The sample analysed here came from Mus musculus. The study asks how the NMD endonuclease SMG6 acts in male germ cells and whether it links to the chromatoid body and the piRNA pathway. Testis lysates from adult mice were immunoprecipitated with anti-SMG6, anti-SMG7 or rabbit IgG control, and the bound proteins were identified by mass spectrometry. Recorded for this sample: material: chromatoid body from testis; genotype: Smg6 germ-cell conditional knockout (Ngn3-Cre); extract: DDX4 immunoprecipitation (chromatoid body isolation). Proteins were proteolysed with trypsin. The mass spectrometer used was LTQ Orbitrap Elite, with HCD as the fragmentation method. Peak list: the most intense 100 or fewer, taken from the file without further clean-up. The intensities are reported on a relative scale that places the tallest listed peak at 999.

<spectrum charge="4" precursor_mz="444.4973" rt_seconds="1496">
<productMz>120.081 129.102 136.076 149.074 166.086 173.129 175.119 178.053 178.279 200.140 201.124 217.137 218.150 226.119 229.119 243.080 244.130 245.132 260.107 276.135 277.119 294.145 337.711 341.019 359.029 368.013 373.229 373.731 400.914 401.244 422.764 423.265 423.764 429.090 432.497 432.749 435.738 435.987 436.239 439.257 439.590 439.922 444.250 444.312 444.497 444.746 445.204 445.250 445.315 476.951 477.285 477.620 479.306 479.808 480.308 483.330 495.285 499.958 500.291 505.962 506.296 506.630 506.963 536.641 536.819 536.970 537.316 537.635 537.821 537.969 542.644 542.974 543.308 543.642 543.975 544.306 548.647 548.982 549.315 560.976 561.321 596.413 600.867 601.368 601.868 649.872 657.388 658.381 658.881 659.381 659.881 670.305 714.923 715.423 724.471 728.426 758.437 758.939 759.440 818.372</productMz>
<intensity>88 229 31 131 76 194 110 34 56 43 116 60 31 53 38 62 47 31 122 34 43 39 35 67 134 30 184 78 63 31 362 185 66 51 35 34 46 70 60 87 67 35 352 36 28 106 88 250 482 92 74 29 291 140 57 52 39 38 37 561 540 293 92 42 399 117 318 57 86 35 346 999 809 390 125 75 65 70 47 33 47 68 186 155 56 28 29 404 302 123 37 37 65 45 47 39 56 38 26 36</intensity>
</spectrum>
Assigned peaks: 175.12 y1 +R, 337.71 y5++, 373.23 y6++ +A, 422.76 y7++ +V, 479.31 y8++ +I, 536.82 y9++ +D, 600.87 y10++ +K, 400.91 y10+++, 658.38 y11++ +D, 439.26 y11+++, 714.92 y12++ +L, 476.95 y12+++, 758.44 y13++ +S, 505.96 y13+++, 548.65 y14+++ +Q, 260.11 b2 +MQ, 818.37 b7, 657.39 y5-NH3, 728.43 y6-NH3, 649.87 y11-NH3++, 243.08 b2-NH3, 444.50 p++++, 173.13 internal SL-CO, 201.12 internal SL, 217.14 internal LM-CO, 229.12 internal LD, 244.13 internal DK, 245.13 internal LM, 373.73 y6++ isotope, 401.24 y10+++ isotope, 423.27 y7++ isotope, 423.76 y7++ 2nd isotope, 439.59 y11+++ isotope, 439.92 y11+++ 2nd isotope, 477.29 y12+++ isotope, 477.62 y12+++ 2nd isotope, 479.81 y8++ isotope, 480.31 y8++ 2nd isotope, 506.30 y13+++ isotope, 506.63 y13+++ 2nd isotope, 506.96 y13+++ 3rd isotope, 537.32 y9++ isotope, 537.82 y9++ 2nd isotope, 548.98 y14+++ isotope, 549.32 y14+++ 2nd isotope, 601.37 y10++ isotope, 601.87 y10++ 2nd isotope, 658.88 y11++ isotope, 659.38 y11++ 2nd isotope, 659.88 y11++ 3rd isotope, 715.42 y12++ isotope, 758.94 y13++ isotope, 759.44 y13++ 2nd isotope
Proposed peptide: MQSLDKDIVALMVRR (high, 99%)
Elemental formula: C75H135N23O22S2
Calculated mass: 1773.9593 Da
Error: +0.4 ppm
Intensity explained: 53%
Cleavages seen: 11 of 14
From protein: DNA topoisomerase 2-alpha (Top2a, Q01320)
Location: 227-241
Organism: Mus musculus
Order taken from the database: L11-R14